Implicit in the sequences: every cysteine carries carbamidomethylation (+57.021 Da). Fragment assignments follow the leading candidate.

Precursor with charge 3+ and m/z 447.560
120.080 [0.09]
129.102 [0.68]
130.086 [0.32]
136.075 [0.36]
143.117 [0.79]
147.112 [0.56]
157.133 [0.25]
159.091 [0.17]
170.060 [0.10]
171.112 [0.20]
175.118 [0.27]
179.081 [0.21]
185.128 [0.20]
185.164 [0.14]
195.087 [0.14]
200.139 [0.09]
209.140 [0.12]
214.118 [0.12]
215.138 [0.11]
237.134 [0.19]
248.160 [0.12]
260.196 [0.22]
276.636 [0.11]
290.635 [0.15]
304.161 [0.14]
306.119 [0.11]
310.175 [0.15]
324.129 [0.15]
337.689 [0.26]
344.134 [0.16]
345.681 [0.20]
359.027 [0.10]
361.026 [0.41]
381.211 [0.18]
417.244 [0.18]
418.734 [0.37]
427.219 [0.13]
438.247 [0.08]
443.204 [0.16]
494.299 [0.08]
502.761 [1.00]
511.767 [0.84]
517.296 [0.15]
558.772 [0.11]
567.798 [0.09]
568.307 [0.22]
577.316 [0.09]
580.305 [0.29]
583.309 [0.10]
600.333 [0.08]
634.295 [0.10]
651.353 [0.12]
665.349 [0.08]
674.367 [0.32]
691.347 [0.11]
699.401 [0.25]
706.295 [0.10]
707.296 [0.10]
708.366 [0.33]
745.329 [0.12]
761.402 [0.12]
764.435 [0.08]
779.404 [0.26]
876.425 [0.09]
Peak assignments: 147.112 y1, 248.160 y2, 577.316 y5, 674.367 y6, 337.689 y6 2+, 761.402 y7, 567.798 y10 2+, 344.134 b2, 443.204 b3, 290.635 b4 2+, 129.102 y1-H2O, 130.086 y1-NH3, 179.081 a1, 427.219 PESL internal, 136.075 Imm-Y
Interpretation: [Carbamyl]-YHVHSPESLTK [likely, 80%]
Observed mass: 1339.658 Da

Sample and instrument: Sample source (organism): Arabidopsis thaliana. The enzyme used for digestion was trypsin. Data were collected with HCD fragmentation on Orbitrap Fusion Lumos.